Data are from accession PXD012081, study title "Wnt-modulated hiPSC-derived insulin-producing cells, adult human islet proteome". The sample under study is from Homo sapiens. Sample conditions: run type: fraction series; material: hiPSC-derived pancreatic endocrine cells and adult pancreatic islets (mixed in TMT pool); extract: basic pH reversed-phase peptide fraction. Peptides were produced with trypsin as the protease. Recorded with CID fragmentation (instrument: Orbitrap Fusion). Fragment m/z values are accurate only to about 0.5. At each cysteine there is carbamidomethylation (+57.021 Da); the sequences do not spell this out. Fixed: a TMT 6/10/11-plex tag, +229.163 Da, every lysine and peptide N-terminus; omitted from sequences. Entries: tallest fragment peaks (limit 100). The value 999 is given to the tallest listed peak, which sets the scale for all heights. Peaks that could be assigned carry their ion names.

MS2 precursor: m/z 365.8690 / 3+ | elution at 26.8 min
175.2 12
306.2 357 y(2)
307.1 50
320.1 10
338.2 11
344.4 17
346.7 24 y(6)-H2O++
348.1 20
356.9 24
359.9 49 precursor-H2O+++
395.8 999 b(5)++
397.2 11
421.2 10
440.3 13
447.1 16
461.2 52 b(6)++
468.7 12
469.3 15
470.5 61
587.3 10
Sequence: RAFADMR (0.98)
Matched intensity: 83% | Bond coverage: 2 of 6 | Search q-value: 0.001 | Organism: Homo sapiens | Residues the ladder does not order: R1-D5